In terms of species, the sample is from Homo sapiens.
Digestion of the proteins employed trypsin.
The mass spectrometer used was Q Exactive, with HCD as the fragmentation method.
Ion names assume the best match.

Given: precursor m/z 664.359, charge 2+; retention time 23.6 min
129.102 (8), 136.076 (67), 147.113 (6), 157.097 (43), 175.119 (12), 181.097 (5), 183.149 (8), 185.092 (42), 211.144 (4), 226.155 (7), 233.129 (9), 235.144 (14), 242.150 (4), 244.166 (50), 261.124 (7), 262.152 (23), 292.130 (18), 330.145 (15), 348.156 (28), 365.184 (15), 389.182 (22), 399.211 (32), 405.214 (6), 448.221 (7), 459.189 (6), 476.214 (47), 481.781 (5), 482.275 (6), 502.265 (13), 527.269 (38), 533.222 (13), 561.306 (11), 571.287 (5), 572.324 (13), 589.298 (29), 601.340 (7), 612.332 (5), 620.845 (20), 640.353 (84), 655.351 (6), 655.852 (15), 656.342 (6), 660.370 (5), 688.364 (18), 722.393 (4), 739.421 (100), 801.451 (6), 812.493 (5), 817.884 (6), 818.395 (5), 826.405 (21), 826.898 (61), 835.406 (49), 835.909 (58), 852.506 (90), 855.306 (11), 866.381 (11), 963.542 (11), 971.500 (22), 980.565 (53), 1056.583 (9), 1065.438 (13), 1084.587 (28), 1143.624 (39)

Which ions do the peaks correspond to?
136.076  immonium Y
157.097  a2
175.119  y1
185.092  b2
233.129  int. PY-CO
242.150  int. QL
261.124  int. PY
262.152  y2
292.130  int. YQ
330.145  b3-H2O
348.156  b3
389.182  int. PYQ
399.211  y3
405.214  int. YQL
448.221  a4
459.189  b4-NH3
476.214  b4
481.781  y8-H2O 2+
482.275  y8-NH3 2+
502.265  int. PYQL
527.269  y4
561.306  a5
571.287  b5-H2O
572.324  y9 2+
589.298  b5
612.332  y10-NH3 2+
620.845  y10 2+
640.353  y5
655.351  precursor-H2O 2+
655.852  precursor-NH3 2+
660.370  a6
688.364  b6
722.393  y6-NH3
739.421  y6
801.451  b7
852.506  y7
963.542  y8-NH3
980.565  y8
1143.624  y9

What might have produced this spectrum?
SPYQLVLQHSR
How sure: very strong
Close rivals: n/a